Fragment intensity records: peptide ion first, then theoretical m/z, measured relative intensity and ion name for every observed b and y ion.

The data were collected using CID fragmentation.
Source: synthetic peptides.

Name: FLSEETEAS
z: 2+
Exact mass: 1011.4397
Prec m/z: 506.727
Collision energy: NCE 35
  mz 177.087 intens 134 "y2"
  mz 261.160 intens 177 "b2"
  mz 306.130 intens 102 "y3"
  mz 348.192 intens 105 "b3"
  mz 407.177 intens 428 "y4"
  mz 477.234 intens 203 "b4"
  mz 536.220 intens 89 "y5"
  mz 606.277 intens 412 "b5"
  mz 665.262 intens 105 "y6"
  mz 707.325 intens 271 "b6"
  mz 752.294 intens 255 "y7"
  mz 836.367 intens 411 "b7"
  mz 865.379 intens 37 "y8"
  mz 907.404 intens 1000 "b8"

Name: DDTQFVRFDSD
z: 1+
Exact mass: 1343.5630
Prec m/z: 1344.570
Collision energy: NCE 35
  mz 460.167 intens 1 "b4"
  mz 483.172 intens 2 "y4"
  mz 607.236 intens 20 "b5"
  mz 639.273 intens 11 "y5"
  mz 706.304 intens 8 "b6"
  mz 738.342 intens 7 "y6"
  mz 862.405 intens 40 "b7"
  mz 885.410 intens 10 "y7"
  mz 1009.474 intens 93 "b8"
  mz 1013.469 intens 18 "y8"
  mz 1114.516 intens 1000 "y9"
  mz 1124.501 intens 538 "b9"
  mz 1211.533 intens 96 "b10"
  mz 1229.543 intens 445 "y10"

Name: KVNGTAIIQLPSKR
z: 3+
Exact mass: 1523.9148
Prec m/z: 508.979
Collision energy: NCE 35
  mz 152.111 intens 7 "y2^2"
  mz 175.119 intens 40 "y1"
  mz 200.121 intens 14 "b4^2"
  mz 228.171 intens 26 "b2"
  mz 244.153 intens 97 "y4^2"
  mz 286.164 intens 16 "b6^2"
  mz 300.695 intens 65 "y5^2"
  mz 303.214 intens 13 "y2"
  mz 342.214 intens 50 "b3"
  mz 342.706 intens 50 "b7^2"
  mz 364.724 intens 35 "y6^2"
  mz 390.246 intens 86 "y3"
  mz 399.235 intens 80 "b4"
  mz 399.248 intens 80 "b8^2"
  mz 421.266 intens 126 "y7^2"
  mz 463.277 intens 73 "b9^2"
  mz 477.808 intens 37 "y8^2"
  mz 487.299 intens 1000 "y4"
  mz 500.283 intens 255 "b5"
  mz 513.327 intens 9 "y9^2"
  mz 563.851 intens 31 "y10^2"
  mz 568.345 intens 13 "b11^2"
  mz 571.320 intens 465 "b6"
  mz 592.362 intens 101 "y11^2"
  mz 600.383 intens 313 "y5"
  mz 649.383 intens 644 "y12^2"
  mz 684.404 intens 537 "b7"
  mz 698.917 intens 694 "y13^2"
  mz 728.441 intens 293 "y6"
  mz 797.488 intens 117 "b8"
  mz 841.525 intens 78 "y7"
  mz 925.547 intens 136 "b9"
  mz 954.609 intens 14 "y8"
  mz 1025.647 intens 9 "y9"
  mz 1038.631 intens 30 "b10"
  mz 1183.716 intens 2 "y11"
  mz 1222.715 intens 1 "b12"

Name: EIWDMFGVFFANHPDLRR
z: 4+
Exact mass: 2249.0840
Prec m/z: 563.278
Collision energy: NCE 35
  mz 166.114 intens 1 "y2^2"
  mz 175.119 intens 6 "y1"
  mz 187.115 intens 23 "y4^3"
  mz 219.466 intens 7 "y5^3"
  mz 222.656 intens 86 "y3^2"
  mz 243.134 intens 18 "b2"
  mz 265.152 intens 1 "y6^3"
  mz 280.169 intens 1 "y4^2"
  mz 303.167 intens 8 "y7^3"
  mz 328.696 intens 5 "y5^2"
  mz 331.220 intens 1 "y2"
  mz 375.869 intens 12 "y9^3"
  mz 397.225 intens 5 "y6^2"
  mz 424.891 intens 109 "y10^3"
  mz 429.213 intens 3 "b3"
  mz 444.304 intens 10 "y3"
  mz 454.246 intens 20 "y7^2"
  mz 457.914 intens 26 "y11^3"
  mz 476.921 intens 354 "y12^3"
  mz 489.765 intens 45 "y8^2"
  mz 525.944 intens 1000 "y13^3"
  mz 544.240 intens 7 "b4"
  mz 569.624 intens 46 "y14^3"
  mz 636.833 intens 164 "y10^2"
  mz 656.384 intens 5 "y5"
  mz 675.281 intens 8 "b5"
  mz 686.368 intens 19 "y11^2"
  mz 692.665 intens 1 "b17^3"
  mz 707.688 intens 5 "y17^3"
  mz 714.878 intens 141 "y12^2"
  mz 788.413 intens 85 "y13^2"
  mz 793.443 intens 5 "y6"
  mz 822.349 intens 2 "b6"
  mz 846.387 intens 1 "b14^2"
  mz 853.933 intens 18 "y14^2"
  mz 879.371 intens 9 "b7"
  mz 903.901 intens 27 "b15^2"
  mz 907.486 intens 1 "y7"
  mz 911.446 intens 4 "y15^2"
  mz 960.443 intens 9 "b16^2"
  mz 978.439 intens 12 "b8"
  mz 978.523 intens 12 "y8"
  mz 1038.493 intens 1 "b17^2"
  mz 1125.507 intens 1 "b9"
  mz 1125.591 intens 1 "y9"
  mz 1272.576 intens 1 "b10"
  mz 1272.660 intens 1 "y10"
  mz 1343.613 intens 1 "b11"

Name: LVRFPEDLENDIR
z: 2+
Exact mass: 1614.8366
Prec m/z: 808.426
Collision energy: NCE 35
  mz 288.203 intens 479 "y2"
  mz 369.261 intens 30 "b3"
  mz 371.716 intens 9 "b6^2"
  mz 380.203 intens 6 "y6^2"
  mz 403.230 intens 8 "y3"
  mz 429.229 intens 7 "b7^2"
  mz 437.717 intens 5 "y7^2"
  mz 485.771 intens 11 "b8^2"
  mz 502.238 intens 20 "y8^2"
  mz 516.329 intens 27 "b4"
  mz 517.273 intens 88 "y4"
  mz 550.293 intens 8 "b9^2"
  mz 550.765 intens 8 "y9^2"
  mz 607.314 intens 10 "b10^2"
  mz 613.382 intens 6 "b5"
  mz 624.299 intens 58 "y10^2"
  mz 646.315 intens 26 "y5"
  mz 664.828 intens 31 "b11^2"
  mz 702.349 intens 32 "y11^2"
  mz 721.370 intens 37 "b12^2"
  mz 742.425 intens 100 "b6"
  mz 759.400 intens 503 "y6"
  mz 857.452 intens 570 "b7"
  mz 874.427 intens 52 "y7"
  mz 970.536 intens 16 "b8"
  mz 1003.469 intens 4 "y8"
  mz 1099.578 intens 104 "b9"
  mz 1100.522 intens 139 "y9"
  mz 1213.621 intens 15 "b10"
  mz 1247.590 intens 85 "y10"
  mz 1328.648 intens 1000 "b11"
  mz 1403.691 intens 5 "y11"
  mz 1441.732 intens 46 "b12"